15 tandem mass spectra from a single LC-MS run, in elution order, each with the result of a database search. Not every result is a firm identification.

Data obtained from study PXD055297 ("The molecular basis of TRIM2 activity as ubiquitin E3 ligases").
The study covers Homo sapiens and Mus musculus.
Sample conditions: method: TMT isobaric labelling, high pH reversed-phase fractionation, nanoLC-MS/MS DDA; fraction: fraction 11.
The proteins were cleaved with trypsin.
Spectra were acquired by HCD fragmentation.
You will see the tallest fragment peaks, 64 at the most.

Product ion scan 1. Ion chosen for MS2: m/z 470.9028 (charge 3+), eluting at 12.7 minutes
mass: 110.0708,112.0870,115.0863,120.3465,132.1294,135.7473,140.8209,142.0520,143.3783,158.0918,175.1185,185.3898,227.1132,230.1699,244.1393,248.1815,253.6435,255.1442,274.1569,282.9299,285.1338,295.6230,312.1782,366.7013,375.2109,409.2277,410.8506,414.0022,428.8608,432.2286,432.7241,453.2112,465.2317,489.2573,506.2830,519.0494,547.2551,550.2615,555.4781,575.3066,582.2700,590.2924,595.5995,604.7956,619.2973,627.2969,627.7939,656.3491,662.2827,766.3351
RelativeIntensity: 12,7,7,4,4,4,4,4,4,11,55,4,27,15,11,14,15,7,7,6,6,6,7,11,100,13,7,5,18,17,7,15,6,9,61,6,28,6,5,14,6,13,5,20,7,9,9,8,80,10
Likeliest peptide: [TMT6plex]-SDDDSRPPHR
Estimated probability: 99%
Modified residues: a TMT 6/10/11-plex tag on the N-terminus | Elemental formula: C54[13C]4H92N19[15N]O21 | Monoisotopic mass: 1409.6850 Da | Precursor mass error: +1.1 ppm | Order not shown by the fragments: S1-D2, S5-R6
Peak annotations:
mz,ion
175.12,y1
312.18,y2
409.23,y3
506.28,y4
253.64,y4^2
375.21,y6^2
432.72,y7^2
432.23,b2
547.26,b3
662.28,b4
453.21,b6^2
550.26,b8^2
158.09,y1-17
489.26,y4-17
366.70,y6-17^2
244.14,internal SR
110.07,immonium H
112.09,immonium R-17
230.17,whole tag

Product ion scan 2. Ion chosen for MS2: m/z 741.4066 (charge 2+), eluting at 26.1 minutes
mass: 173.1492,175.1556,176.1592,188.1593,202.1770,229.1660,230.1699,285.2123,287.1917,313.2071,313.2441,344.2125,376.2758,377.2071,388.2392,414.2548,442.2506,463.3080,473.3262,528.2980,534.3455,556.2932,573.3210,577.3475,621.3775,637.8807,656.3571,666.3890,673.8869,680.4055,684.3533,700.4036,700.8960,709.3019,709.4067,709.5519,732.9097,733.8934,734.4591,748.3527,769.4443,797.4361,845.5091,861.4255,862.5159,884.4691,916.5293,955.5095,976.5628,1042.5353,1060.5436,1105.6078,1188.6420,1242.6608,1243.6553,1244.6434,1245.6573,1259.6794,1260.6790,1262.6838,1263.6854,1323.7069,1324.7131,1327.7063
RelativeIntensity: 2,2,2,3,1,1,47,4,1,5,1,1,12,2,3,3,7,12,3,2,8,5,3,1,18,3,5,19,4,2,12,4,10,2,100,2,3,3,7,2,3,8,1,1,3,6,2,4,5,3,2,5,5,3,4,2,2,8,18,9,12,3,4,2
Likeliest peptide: [TMT6plex]-M[Oxidation]ENQLSASK[TMT6plex]
Estimated probability: 99%
Modified residues: a TMT 6/10/11-plex tag on the N-terminus, oxidation on M1 and a TMT 6/10/11-plex tag on K9 | Elemental formula: C56[13C]8H110N14[15N]2O21S | Monoisotopic mass: 1480.7961 Da | Precursor mass error: +1.7 ppm | Source protein: Microtubule-actin cross-linking factor 1, isoforms 6/7 (Macf1, Q69ZZ9) | Order not shown by the fragments: none
Peak annotations:
mz,ion
376.28,y1
463.31,y2
534.35,y3
621.38,y4
734.46,y5
862.52,y6
976.56,y7
1105.61,y8
377.21,b1
748.35,b4
861.43,b5
442.25,b2-64
556.29,b3-64
684.35,b4-64
797.44,b5-64
884.47,b6-64
955.51,b7-64
1042.54,b8-64
709.41,precursor-64^2
230.17,whole tag

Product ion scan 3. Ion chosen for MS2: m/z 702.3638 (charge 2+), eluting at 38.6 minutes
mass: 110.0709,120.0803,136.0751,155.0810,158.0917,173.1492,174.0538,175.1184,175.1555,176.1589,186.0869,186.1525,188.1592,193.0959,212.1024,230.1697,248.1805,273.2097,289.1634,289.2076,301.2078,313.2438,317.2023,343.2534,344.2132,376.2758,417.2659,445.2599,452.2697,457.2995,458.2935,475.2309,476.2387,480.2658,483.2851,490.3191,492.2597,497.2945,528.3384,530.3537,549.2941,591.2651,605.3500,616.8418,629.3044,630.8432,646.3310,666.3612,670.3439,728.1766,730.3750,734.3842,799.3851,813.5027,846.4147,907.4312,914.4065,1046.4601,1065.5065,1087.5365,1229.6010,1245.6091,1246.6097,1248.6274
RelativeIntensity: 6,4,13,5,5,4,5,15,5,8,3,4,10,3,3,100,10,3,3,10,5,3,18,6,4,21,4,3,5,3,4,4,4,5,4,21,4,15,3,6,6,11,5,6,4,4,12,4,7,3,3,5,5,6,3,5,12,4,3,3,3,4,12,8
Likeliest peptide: [TMT6plex]-SYW[Trp->Kynurenin]EDNK[TMT6plex]
Estimated probability: 90%
Modified residues: a TMT 6/10/11-plex tag on the N-terminus, oxidation to kynurenine on W3 and a TMT 6/10/11-plex tag on K7 | Elemental formula: C57[13C]8H96N12[15N]2O20 | Monoisotopic mass: 1402.7134 Da | Precursor mass error: -0.3 ppm | Source protein: Carboxypeptidase E (Cpe, Q00493) | Order not shown by the fragments: none
Peak annotations:
mz,ion
376.28,y1
490.32,y2
605.35,y3
734.38,y4
1087.54,y6
317.20,b1
480.27,b2
670.34,b3
799.39,b4
914.41,b5
907.43,y5-17
289.21,a1
452.27,a2
136.08,immonium Y
230.17,whole tag

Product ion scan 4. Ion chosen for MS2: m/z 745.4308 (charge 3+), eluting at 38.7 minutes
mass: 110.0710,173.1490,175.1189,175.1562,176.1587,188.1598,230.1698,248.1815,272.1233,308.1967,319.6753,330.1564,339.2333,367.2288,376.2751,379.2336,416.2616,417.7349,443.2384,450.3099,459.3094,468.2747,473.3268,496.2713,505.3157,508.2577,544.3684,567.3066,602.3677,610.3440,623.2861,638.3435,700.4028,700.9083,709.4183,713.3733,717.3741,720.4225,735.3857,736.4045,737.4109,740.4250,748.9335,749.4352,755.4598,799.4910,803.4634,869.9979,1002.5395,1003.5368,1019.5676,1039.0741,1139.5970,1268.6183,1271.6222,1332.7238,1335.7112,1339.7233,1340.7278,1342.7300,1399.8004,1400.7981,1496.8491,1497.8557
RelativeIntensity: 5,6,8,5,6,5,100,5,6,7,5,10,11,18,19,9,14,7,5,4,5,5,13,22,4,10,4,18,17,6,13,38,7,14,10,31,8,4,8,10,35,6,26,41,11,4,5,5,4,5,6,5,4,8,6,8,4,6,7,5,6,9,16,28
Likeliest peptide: [TMT6plex]-HEAAVPPLAVSSSRPEK[TMT6plex] picked at isotope +1
Estimated probability: 99%
Modified residues: a TMT 6/10/11-plex tag on the N-terminus and a TMT 6/10/11-plex tag on K17 | Elemental formula: C93[13C]8H167N25[15N]2O29 | Monoisotopic mass: 2232.2632 Da | Source protein: Zinc finger CCCH domain-containing protein 14 (Zc3h14, Q8BJ05) | Order not shown by the fragments: P7-V10, S11-R14
Peak annotations:
mz,ion
376.28,y1
505.32,y2
602.37,y3
1019.57,y7
1399.80,y11
700.40,y11^2
1496.85,y12
748.93,y12^2
367.23,b1
496.27,b2
567.31,b3
638.34,b4
319.68,b4^2
737.41,b5
417.73,b6^2
1002.54,y7-17
740.43,y12-17^2
339.23,a1
468.27,a2
610.34,a4
709.42,a5
272.12,internal EAA
308.20,internal PPL
379.23,internal PPLA
110.07,immonium H
230.17,whole tag
700.91,y11^2 isotope
749.44,y12^2 isotope
1003.54,y7-17 isotope
1400.80,y11 isotope
1497.86,y12 isotope

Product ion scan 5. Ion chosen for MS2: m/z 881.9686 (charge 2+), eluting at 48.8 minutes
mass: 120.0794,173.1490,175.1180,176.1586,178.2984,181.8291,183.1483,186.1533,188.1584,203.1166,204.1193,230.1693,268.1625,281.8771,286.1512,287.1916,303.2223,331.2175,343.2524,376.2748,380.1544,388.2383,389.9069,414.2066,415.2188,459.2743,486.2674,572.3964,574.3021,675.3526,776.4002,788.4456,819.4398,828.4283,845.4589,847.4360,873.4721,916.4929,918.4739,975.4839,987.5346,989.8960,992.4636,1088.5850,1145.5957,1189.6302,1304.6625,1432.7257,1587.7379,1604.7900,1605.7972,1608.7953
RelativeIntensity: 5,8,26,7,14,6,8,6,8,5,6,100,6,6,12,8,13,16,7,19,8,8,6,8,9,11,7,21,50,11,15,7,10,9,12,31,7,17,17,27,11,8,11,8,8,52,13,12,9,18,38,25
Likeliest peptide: [TMT6plex]-TGADTTAAGPLFQQR
Estimated probability: 99%
Modified residues: a TMT 6/10/11-plex tag on the N-terminus | Elemental formula: C73[13C]4H124N21[15N]O25 | Monoisotopic mass: 1761.9213 Da | Precursor mass error: +0.8 ppm | Order not shown by the fragments: P10-Q14
Peak annotations:
mz,ion
175.12,y1
788.45,y6
845.46,y7
916.49,y8
987.53,y9
1088.59,y10
1189.63,y11
1304.66,y12
1432.73,y14
331.22,b1
388.24,b2
459.27,b3
574.30,b4
675.35,b5
776.40,b6
847.44,b7
918.47,b8
975.48,b9
286.15,y2-17
414.21,y3-17
828.43,y7-17
303.22,a1
819.44,a7
486.27,internal PLFQ
120.08,immonium F
230.17,whole tag

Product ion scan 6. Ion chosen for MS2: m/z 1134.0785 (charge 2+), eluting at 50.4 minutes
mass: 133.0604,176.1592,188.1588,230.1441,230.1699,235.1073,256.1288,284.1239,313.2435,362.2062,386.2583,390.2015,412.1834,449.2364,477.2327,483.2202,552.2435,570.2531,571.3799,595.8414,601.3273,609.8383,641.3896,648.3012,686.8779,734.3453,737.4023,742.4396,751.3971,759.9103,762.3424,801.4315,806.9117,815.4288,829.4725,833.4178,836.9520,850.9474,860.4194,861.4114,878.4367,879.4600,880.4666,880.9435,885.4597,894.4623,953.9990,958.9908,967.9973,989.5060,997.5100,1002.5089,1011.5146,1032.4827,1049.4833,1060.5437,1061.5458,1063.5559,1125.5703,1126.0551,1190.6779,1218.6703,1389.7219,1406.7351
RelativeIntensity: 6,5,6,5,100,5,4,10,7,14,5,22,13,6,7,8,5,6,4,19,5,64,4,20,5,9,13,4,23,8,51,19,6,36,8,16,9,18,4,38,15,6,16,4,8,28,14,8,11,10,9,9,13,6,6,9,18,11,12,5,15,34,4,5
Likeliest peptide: [TMT6plex]-C[Carbamidomethyl]SGNNVK[TMT6plex]PGEQASFSLN
Estimated probability: 99%
Modified residues: a TMT 6/10/11-plex tag on the N-terminus, carbamidomethylation on C1 and a TMT 6/10/11-plex tag on K7 | Elemental formula: C90[13C]8H157N25[15N]2O32S | Monoisotopic mass: 2266.1418 Da | Precursor mass error: +0.3 ppm | Source protein: Protein GPR107 (Gpr107, Q8BUV8) | Order not shown by the fragments: G3-N4, P8-G9
Peak annotations:
mz,ion
133.06,y1
1049.48,y10
1406.74,y11
390.20,b1
477.23,b2
648.30,b4
762.34,b5
861.41,b6
1218.67,b7
686.88,b9^2
751.40,b10^2
815.43,b11^2
850.95,b12^2
894.46,b13^2
968.00,b14^2
1011.51,b15^2
1389.72,y11-17
801.43,y13-18^2
806.91,b11-17^2
885.46,b13-18^2
958.99,b14-18^2
1002.51,b15-18^2
362.21,a1
449.24,a2
734.35,a5
833.42,a6
1190.68,a7
1125.57,precursor-17^2
235.11,internal SF
284.12,internal PGE
412.18,internal PGEQ
483.22,internal PGEQA
570.25,internal PGEQAS
571.38,internal NVK[TMT6plex]
230.17,whole tag

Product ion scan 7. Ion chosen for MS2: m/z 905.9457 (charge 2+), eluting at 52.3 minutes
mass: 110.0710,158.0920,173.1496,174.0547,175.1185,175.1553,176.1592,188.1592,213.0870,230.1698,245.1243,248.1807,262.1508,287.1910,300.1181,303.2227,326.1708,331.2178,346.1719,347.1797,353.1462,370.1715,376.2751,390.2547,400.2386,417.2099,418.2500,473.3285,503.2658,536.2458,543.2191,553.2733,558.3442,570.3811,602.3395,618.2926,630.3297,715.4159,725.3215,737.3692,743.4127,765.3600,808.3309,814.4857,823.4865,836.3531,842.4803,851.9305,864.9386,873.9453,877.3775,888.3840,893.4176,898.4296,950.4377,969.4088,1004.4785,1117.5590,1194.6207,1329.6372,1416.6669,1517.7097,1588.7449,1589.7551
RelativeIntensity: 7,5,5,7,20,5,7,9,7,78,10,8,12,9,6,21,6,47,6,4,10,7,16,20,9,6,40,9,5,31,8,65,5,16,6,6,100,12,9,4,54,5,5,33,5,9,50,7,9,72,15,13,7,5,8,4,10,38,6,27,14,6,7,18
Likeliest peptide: [TMT6plex]-TSPDLVPM[Oxidation]GDW[Trp->Kynurenin]TSR
Estimated probability: 85%
Modified residues: a TMT 6/10/11-plex tag on the N-terminus, oxidation on M8 and oxidation to kynurenine on W11 | Elemental formula: C74[13C]4H124N19[15N]O27S | Monoisotopic mass: 1809.8770 Da | Precursor mass error: -0.1 ppm | Order not shown by the fragments: P3-D4, P7-M8, G9-D10, W11-T12
Peak annotations:
mz,ion
175.12,y1
262.15,y2
553.27,y4
725.32,y6
969.41,y8
331.22,b1
418.25,b2
630.33,b4
743.41,b5
842.48,b6
158.09,y1-17
245.12,y2-17
346.17,y3-17
536.25,y4-17
1004.48,y9-64
1117.56,y10-64
1329.64,y12-64
1416.67,y13-64
400.24,b2-18
1194.62,b10-64
303.22,a1
390.25,a2
715.42,a5
814.49,a6
873.95,precursor-64^2
213.09,internal PD
300.12,internal SPD
326.17,internal PDL
230.17,whole tag

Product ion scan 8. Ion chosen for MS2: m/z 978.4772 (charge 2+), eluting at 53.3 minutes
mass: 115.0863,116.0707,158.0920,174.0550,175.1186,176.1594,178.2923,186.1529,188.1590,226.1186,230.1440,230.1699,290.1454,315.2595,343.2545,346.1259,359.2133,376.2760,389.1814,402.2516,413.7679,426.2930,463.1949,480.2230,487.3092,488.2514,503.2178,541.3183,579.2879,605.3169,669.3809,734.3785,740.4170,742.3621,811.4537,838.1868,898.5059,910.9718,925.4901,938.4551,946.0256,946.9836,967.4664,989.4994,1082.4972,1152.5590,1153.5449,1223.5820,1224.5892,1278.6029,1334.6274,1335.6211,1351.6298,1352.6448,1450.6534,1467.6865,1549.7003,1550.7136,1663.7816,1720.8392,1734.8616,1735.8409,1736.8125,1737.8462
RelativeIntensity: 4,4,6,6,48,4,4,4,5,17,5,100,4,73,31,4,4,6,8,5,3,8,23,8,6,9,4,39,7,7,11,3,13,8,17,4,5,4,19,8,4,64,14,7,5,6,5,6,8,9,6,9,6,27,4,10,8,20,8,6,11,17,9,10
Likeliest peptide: [TMT6plex]-IM[Oxidation]DQAANPQYVW[Trp->Kynurenin]DR
Estimated probability: 90%
Modified residues: a TMT 6/10/11-plex tag on the N-terminus, oxidation on M2 and oxidation to kynurenine on W12 | Elemental formula: C82[13C]4H131N22[15N]O27S | Monoisotopic mass: 1954.9410 Da | Precursor mass error: -0.6 ppm | Order not shown by the fragments: M2-D3, A6-N7, P8-Q9
Peak annotations:
mz,ion
175.12,y1
290.15,y2
480.22,y3
579.29,y4
742.36,y5
967.47,y7
1152.56,y9
1223.58,y10
1351.63,y11
343.25,b1
605.32,b3
989.50,b7
158.09,y1-17
463.19,y3-17
1334.63,y11-17
1549.70,y13-64
426.29,b2-64
541.32,b3-64
669.38,b4-64
740.42,b5-64
811.45,b6-64
925.49,b7-64
315.26,a1
389.18,internal PQY
488.25,internal PQYV
230.17,whole tag
1224.59,y10 isotope
1335.62,y11-17 isotope

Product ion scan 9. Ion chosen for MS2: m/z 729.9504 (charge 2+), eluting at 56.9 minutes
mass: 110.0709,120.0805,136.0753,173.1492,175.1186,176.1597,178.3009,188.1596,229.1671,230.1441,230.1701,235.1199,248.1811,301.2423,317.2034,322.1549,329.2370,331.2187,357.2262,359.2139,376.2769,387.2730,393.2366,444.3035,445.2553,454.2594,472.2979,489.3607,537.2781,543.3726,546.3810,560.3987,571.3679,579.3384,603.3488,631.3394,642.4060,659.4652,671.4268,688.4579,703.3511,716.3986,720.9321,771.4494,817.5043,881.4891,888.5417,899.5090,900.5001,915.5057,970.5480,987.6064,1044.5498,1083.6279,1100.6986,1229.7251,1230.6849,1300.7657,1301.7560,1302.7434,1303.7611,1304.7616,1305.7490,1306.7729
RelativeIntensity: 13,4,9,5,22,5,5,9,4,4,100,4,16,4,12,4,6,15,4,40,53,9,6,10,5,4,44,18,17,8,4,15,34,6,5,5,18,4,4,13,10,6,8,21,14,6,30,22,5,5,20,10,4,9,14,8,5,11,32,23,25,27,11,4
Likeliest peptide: [TMT6plex]-ELVAEQAIK[TMT6plex]
Estimated probability: 80%
Other possibilities: [TMT6plex]-ELVAEQALK[TMT6plex] 20%
The I/L forms fit the peaks equally well.
Peak annotations (best match):
mz,ion
376.28,y1
489.36,y2
560.40,y3
688.46,y4
817.50,y5
888.54,y6
987.61,y7
1100.70,y8
359.21,b1
472.30,b2
571.37,b3
642.41,b4
771.45,b5
899.51,b6
970.55,b7
1083.63,b8
671.43,y4-17
881.49,b6-18
331.22,a1
444.30,a2
543.37,a3
230.17,whole tag

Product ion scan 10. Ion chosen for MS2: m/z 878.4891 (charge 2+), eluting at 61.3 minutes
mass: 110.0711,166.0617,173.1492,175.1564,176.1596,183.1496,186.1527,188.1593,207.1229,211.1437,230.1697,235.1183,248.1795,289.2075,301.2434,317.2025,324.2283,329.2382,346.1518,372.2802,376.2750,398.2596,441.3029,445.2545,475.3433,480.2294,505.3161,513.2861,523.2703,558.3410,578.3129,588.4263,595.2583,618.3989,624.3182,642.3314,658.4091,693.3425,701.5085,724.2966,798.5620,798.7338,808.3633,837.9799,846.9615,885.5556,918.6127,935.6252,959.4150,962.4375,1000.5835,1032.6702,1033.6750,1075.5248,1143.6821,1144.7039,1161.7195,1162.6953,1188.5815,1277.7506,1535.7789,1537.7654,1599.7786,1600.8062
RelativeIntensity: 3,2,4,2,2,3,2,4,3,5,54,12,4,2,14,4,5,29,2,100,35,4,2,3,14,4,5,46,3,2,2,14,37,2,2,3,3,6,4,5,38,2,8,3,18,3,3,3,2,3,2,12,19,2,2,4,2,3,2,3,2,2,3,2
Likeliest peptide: [TMT6plex]-VC[Trioxidation]DEPHPLLVK[TMT6plex]
Estimated probability: 90%
Modified residues: a TMT 6/10/11-plex tag on the N-terminus, trioxidation on C2 and a TMT 6/10/11-plex tag on K11 | Elemental formula: C72[13C]8H132N16[15N]2O23S | Monoisotopic mass: 1754.9643 Da | Precursor mass error: -0.3 ppm | Order not shown by the fragments: none
Peak annotations:
mz,ion
376.28,y1
475.34,y2
588.43,y3
701.51,y4
798.56,y5
935.63,y6
1032.67,y7
1161.72,y8
329.24,b1
480.23,b2
595.26,b3
724.30,b4
1144.70,y8-17
301.24,a1
324.23,internal PLL
445.25,internal PHPL
558.34,internal PHPLL
110.07,immonium H
230.17,whole tag

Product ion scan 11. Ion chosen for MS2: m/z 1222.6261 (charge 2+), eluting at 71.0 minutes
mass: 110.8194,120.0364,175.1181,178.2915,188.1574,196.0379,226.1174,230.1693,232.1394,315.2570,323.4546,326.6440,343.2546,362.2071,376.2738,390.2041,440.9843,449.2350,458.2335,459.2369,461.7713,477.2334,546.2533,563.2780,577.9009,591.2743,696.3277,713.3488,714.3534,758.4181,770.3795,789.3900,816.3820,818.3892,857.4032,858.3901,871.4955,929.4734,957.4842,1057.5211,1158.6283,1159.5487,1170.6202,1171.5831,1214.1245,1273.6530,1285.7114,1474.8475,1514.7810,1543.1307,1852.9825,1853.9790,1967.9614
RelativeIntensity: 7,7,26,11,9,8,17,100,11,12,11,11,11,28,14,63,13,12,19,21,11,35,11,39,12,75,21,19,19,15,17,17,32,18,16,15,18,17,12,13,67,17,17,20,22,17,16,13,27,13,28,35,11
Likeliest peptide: [TMT6plex]-C[Carbamidomethyl]SNPQITEILTVSGPPEGGTR picked at isotope +2
Estimated probability: 99%
Modified residues: a TMT 6/10/11-plex tag on the N-terminus and carbamidomethylation on C1 | Elemental formula: C100[13C]4H173N28[15N]O36S | Monoisotopic mass: 2441.2423 Da | Order not shown by the fragments: P4-Q5, T7-E8, T11-V12, P15-T20
Peak annotations:
mz,ion
175.12,y1
713.35,y7
770.38,y8
857.40,y9
1057.52,y11
1170.62,y12
390.20,b1
477.23,b2
591.27,b3
816.38,b5
929.47,b6
1159.55,b8
696.33,y7-17
362.21,a1
449.24,a2
563.28,a3
230.17,whole tag
714.35,y7 isotope

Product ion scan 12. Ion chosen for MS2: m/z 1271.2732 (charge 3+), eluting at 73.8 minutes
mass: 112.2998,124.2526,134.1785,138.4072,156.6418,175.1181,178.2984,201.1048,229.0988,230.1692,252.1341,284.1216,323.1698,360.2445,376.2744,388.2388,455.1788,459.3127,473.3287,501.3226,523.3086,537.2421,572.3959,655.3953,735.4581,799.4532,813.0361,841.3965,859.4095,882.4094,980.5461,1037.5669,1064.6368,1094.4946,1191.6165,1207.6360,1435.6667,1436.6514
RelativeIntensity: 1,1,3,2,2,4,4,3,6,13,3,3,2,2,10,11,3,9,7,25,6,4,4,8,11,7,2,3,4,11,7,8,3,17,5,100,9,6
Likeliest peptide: [TMT6plex]-GTIPGPPMGPGPAMGPEGAANMGTPMIPDNGAVHNDR picked at isotope +1
Estimated probability: 90%
Modified residues: a TMT 6/10/11-plex tag on the N-terminus | Elemental formula: C158[13C]4H257N46[15N]O51S4 | Monoisotopic mass: 3809.7949 Da | Source protein: Paraspeckle component 1 (Pspc1, Q8R326) | Order not shown by the fragments: G1-T2, P4-G5, P6-M8, P10-T24, P25-I27, P28-D29, N30-D36
Peak annotations:
mz,ion
175.12,y1
882.41,y8
1094.49,y10
1435.67,y13
388.24,b2
501.32,b3
655.40,b5
980.55,b8
1037.57,b9
360.24,a2
473.33,a3
252.13,internal PGP
284.12,internal GPE
323.17,internal PGPA
230.17,whole tag

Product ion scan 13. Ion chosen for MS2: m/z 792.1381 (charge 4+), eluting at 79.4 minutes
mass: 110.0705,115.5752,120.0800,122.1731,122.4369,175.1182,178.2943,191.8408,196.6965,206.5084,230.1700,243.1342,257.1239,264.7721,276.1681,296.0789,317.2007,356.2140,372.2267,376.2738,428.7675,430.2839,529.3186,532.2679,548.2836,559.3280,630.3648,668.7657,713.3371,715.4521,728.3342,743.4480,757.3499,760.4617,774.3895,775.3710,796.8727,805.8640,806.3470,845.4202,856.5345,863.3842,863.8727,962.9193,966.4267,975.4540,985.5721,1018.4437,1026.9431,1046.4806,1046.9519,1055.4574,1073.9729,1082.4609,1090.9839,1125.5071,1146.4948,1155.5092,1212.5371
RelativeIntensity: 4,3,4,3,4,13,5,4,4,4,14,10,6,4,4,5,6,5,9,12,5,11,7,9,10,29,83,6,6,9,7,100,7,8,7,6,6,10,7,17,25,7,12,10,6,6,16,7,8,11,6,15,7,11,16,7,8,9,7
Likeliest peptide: [TMT6plex]-SIEALLEAGQAQDIQASQAEANQQQTR + a calcium ion in place of two protons (+37.947 Da) (site open)
Estimated probability: 90%
Source protein: Ribosome-binding protein 1 (Rrbp1, Q6ZPS0)
Peak annotations:
mz,ion
175.12,y1
276.17,y2
774.39,y6
845.42,y7
805.86,y14^2
863.38,y15^2
962.92,y17^2
1026.94,y18^2
1055.46,y19^2
1090.98,y20^2
1155.51,y21^2
317.20,b1
430.28,b2
559.33,b3
630.36,b4
743.45,b5
856.53,b6
985.57,b7
757.35,y6-17
1018.44,y18-17^2
1046.95,y19-17^2
1082.46,y20-17^2
1146.49,y21-18^2
715.45,a5
243.13,internal IE
257.12,internal QQ
230.17,whole tag

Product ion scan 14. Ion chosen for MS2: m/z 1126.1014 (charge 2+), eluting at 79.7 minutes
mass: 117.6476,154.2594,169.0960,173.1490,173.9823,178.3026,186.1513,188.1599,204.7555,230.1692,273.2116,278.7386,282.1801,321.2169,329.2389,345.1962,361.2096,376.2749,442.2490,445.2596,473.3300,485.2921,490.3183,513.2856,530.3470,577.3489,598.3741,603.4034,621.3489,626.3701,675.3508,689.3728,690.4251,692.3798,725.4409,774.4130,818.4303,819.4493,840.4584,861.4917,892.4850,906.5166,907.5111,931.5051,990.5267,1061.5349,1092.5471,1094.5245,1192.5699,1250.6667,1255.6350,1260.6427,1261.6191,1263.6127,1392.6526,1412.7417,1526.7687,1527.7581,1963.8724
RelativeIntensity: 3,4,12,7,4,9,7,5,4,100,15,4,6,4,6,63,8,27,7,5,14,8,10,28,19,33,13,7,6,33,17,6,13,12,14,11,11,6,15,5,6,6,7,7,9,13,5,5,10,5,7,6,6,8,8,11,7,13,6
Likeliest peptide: [TMT6plex]-DPAIVN[Deamidated]GVYWSESLNK[TMT6plex]
Estimated probability: 90%
Modified residues: a TMT 6/10/11-plex tag on the N-terminus, deamidation on N6 and a TMT 6/10/11-plex tag on K16 | Elemental formula: C97[13C]8H161N21[15N]2O31 | Monoisotopic mass: 2250.1938 Da | Precursor mass error: -2.5 ppm | Order not shown by the fragments: G7-V8, Y9-W10, S11-E12
Peak annotations:
mz,ion
376.27,y1
490.32,y2
603.40,y3
690.43,y4
906.52,y6
1255.64,y8
1526.77,y11
345.20,b1
442.25,b2
513.29,b3
626.37,b4
725.44,b5
840.46,b6
485.29,a3
598.37,a4
282.18,internal PAI
230.17,whole tag

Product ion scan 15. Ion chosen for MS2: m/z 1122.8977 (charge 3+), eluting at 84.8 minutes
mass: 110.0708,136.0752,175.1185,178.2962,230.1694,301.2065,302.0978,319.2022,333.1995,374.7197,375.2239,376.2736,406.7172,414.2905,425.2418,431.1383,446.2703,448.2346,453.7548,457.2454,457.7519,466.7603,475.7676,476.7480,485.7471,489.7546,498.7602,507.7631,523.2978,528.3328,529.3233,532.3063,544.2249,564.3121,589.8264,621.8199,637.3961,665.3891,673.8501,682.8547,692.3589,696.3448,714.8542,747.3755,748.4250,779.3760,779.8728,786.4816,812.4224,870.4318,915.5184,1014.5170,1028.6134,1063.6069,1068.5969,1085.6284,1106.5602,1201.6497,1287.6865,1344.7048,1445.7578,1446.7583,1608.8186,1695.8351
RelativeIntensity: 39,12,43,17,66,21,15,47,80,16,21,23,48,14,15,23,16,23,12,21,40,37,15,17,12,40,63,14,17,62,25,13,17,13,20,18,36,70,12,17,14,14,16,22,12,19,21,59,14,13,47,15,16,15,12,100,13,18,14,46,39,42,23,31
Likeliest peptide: [TMT6plex]-ALGGHM[Oxidation]TTLN[Deamidated]GEEISYTGSDGIEGGLLASIR picked at isotope +1
Estimated probability: 90%
Modified residues: a TMT 6/10/11-plex tag on the N-terminus, oxidation on M6 and deamidation on N10 | Elemental formula: C140[13C]4H234N37[15N]O52S | Monoisotopic mass: 3364.6660 Da | Source protein: Golgi-resident adenosine 3',5'-bisphosphate 3'-phosphatase (Bpnt2, Q80V26) | Order not shown by the fragments: G11-E12, S19-D20, G24-L27, A28-I30
Peak annotations:
mz,ion
175.12,y1
446.27,y4
786.48,y8
915.52,y9
1028.61,y10
1085.63,y11
1287.69,y13
1344.70,y14
1445.76,y15
1608.82,y16
1695.84,y17
301.21,b1
414.29,b2
528.33,b4
665.39,b5
333.20,b5^2
812.42,b6
406.72,b6^2
457.25,b7^2
1014.52,b8
507.76,b8^2
564.31,b9^2
621.82,b10^2
714.85,b12^2
779.38,b13^2
1068.60,y11-17
748.43,b6-64
448.23,b7-18^2
498.76,b8-18^2
1063.61,b9-64
870.43,b15-18^2
637.40,a5
302.10,internal N[Deamidated]GE
431.14,internal N[Deamidated]GEE
110.07,immonium H
136.08,immonium Y
230.17,whole tag
779.87,b13^2 isotope
1446.76,y15 isotope